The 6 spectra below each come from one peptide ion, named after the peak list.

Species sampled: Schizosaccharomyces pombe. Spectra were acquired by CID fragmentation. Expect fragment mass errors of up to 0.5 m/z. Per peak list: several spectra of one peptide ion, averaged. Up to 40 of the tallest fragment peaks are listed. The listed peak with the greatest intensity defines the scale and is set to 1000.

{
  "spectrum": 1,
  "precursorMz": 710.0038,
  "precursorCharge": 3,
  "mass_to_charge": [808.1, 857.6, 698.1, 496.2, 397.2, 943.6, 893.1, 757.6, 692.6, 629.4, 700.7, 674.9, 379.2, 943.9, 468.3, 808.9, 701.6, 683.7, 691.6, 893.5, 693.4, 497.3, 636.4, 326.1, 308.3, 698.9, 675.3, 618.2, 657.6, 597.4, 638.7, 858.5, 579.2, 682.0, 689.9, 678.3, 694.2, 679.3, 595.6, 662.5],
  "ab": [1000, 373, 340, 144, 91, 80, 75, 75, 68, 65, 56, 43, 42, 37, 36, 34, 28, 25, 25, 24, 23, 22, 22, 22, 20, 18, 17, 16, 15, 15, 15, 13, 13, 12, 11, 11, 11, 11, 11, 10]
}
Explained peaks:
636.4,y(10)^2
757.6,y(12)^2 +EL
808.1,y(13)^2 +T
893.1,y(15)^2 +AV
397.2,b(4)-H2O
496.2,b(5)-H2O
857.6,y(14)^2 or b(8)
497.3,b(5)-H2O 13C
Match: ELTAVTELDDDEFDYKPK [90%]
Matched intensity: 61%
Bond coverage: 4 of 17
Protein: Eukaryotic translation initiation factor 5B (SPAC56F8.03, Q10251)

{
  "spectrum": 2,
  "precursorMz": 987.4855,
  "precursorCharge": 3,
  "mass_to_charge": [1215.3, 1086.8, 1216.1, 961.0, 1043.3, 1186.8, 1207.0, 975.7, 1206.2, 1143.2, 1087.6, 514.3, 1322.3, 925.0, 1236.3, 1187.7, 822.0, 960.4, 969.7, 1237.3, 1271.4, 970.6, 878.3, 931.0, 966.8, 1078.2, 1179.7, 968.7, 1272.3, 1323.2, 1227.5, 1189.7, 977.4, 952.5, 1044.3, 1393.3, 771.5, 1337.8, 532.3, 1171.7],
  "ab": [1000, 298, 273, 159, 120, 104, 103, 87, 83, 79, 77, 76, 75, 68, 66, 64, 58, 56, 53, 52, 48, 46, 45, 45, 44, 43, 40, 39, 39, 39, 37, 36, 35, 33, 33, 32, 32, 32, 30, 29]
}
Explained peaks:
1189.7,y(10)
822.0,y(14)^2
1043.3,y(18)^2
1086.8,y(19)^2 +S
1143.2,y(20)^2 +I
1186.8,y(21)^2 +S
1215.3,y(22)^2 +G
1322.3,y(24)^2 +TI
532.3,b(5)
1179.7,b(22)^2
1236.3,b(23)^2 +L
1171.7,y(10)-H2O
1206.2,y(22)-H2O^2
514.3,b(5)-H2O
771.5,b(8)-H2O
Match: GLM[+15.9949]TIGSISNSQLSDHNPDFQVLSDLR [99%]
Matched intensity: 57%
Bond coverage: 10 of 26
Protein: Pyridoxal phosphate homeostasis protein (SPAC644.09, Q9P6Q1)

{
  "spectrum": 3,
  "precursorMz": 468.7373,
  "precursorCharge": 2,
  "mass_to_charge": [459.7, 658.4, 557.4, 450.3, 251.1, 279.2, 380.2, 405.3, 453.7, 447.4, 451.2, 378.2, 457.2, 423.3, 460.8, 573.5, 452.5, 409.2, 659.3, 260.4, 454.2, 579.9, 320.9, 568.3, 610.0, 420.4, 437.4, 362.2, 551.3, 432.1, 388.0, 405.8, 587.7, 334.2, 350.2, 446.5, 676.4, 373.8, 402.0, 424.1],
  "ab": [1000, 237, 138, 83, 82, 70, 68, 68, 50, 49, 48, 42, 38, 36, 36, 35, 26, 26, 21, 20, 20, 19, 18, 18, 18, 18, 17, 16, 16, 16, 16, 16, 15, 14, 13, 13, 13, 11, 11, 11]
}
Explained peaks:
557.4,y(5)
658.4,y(6) +T
279.2,b(2) +DY
380.2,b(3) +T
251.1,a(2)
459.7,precursor-H2O^2
Match: DYTPAELK [85%]
Matched intensity: 64%
Bond coverage: 2 of 7
Protein: Cytochrome P450 regulator dap1 (dap1, O13995)

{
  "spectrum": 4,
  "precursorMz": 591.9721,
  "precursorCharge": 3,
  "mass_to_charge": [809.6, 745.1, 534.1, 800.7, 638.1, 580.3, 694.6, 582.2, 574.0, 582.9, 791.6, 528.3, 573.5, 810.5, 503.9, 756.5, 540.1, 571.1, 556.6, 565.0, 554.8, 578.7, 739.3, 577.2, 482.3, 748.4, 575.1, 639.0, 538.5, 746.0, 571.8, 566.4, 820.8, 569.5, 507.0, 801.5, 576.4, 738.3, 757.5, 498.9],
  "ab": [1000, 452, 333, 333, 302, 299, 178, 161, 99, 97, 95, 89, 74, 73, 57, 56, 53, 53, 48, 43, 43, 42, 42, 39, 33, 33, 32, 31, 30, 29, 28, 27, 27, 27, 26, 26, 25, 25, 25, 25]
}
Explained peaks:
580.3,y(10)^2
638.1,y(11)^2 +D
694.6,y(12)^2 +I
745.1,y(13)^2 +T
809.6,y(14)^2 +E
Match: GVETIDFEHATTTKPK [99%]
Matched intensity: 49%
Bond coverage: 5 of 15
Protein: Pre-mRNA-splicing factor 18 (prp18, O94406)

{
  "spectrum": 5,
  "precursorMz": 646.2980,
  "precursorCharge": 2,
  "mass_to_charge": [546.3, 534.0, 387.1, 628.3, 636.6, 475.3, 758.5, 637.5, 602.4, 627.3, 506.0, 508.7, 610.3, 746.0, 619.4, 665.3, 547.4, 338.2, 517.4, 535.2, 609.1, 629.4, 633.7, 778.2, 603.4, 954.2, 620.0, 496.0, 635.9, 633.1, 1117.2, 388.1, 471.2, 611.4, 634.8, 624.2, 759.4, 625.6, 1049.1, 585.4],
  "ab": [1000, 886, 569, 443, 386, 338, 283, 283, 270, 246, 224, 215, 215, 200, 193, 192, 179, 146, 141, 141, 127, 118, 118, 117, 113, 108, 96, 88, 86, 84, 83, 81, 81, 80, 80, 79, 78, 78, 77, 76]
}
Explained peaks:
338.2,y(2) +YR
475.3,y(3) +H
546.3,y(4) +A
758.5,y(6) +LV
517.4,y(8)^2 +QF
387.1,b(3) +C[+39.9949]DQ
534.0,b(4) +F
628.3,y(5)-NH3
388.1,b(3) 13C
547.4,y(4) 13C
629.4,y(5)-NH3 13C
759.4,y(6) 13C
Match: C[+39.9949]DQFLVAHYR [99%]
Matched intensity: 51%
Bond coverage: 6 of 9
Protein: 26S proteasome regulatory subunit rpn7 (rpn7, Q10335)

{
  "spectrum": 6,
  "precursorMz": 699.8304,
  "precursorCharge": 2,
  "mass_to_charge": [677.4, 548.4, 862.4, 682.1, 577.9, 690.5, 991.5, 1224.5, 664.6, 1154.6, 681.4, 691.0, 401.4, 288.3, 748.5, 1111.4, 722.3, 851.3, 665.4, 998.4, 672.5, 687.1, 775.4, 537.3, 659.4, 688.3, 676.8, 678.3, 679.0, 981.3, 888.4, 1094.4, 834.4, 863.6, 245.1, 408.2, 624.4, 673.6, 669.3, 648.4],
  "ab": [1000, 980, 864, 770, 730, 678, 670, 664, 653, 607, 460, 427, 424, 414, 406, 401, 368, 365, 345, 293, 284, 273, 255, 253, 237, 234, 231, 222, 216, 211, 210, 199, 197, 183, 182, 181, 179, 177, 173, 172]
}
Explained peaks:
288.3,y(2) +LR
401.4,y(3) +L
548.4,y(4) +F
677.4,y(5) +E
748.5,y(6) +A
862.4,y(7) +N
991.5,y(8) +E
1154.6,y(9) +Y
577.9,y(9)^2
245.1,b(2) +DE
408.2,b(3) +Y
537.3,b(4) +E
722.3,b(6) +NA
851.3,b(7) +E
998.4,b(8) +F
1111.4,b(9) +L
1224.5,b(10) +L
659.4,y(5)-H2O
981.3,b(8)-NH3
1094.4,b(9)-NH3
690.5,precursor-H2O^2
678.3,y(5) 13C
863.6,y(7) 13C
Match: DEYENAEFLLR [99%]
Matched intensity: 67%
Bond coverage: 9 of 10
Protein: 1,3-beta-glucan synthase component bgs3 (bgs3, Q9P377)